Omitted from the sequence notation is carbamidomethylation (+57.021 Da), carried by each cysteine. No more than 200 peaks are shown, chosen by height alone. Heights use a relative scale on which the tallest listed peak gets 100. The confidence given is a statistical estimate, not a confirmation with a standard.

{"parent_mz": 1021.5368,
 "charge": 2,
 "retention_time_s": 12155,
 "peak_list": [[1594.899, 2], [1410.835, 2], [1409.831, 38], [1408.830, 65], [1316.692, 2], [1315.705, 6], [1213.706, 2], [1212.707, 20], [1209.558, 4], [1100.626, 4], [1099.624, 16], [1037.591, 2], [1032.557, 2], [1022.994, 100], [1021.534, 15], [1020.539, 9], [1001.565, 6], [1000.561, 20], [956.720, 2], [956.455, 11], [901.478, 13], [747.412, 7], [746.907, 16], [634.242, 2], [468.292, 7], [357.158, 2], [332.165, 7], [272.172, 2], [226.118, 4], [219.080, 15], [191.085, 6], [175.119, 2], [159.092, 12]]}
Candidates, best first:
* WSSSGEPVLVVANFTPVPR 0.99
Chemical formula: C94H144N24O27 | Error: -2.1 ppm | Explained intensity: 54% | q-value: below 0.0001 | Source protein: 1,4-alpha-glucan branching enzyme GlgB (glgB, Q88FN1) | Protein positions: 654-672 | Order not fixed by the main ion series: W1-S4, G5-E6, P7-V8, A12-T15, P16-V17
Assigned peaks: 159.092 -> immonium W; 175.119 -> y1; 272.172 -> y2; 468.292 -> y4; 634.242 -> b6; 901.478 -> y8; 1000.561 -> y9; 1001.565 -> y9 iso1; 1021.534 -> parent++; 1099.624 -> y10; 1100.626 -> y10 iso1; 1212.707 -> y11; 1213.706 -> y11 iso1; 1408.830 -> y13; 1409.831 -> y13 iso1; 1410.835 -> y13 iso2; 1594.899 -> y15

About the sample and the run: Sample source (organism): Pseudomonas putida KT2440. The protease here was trypsin. These spectra were measured on LTQ Orbitrap XL.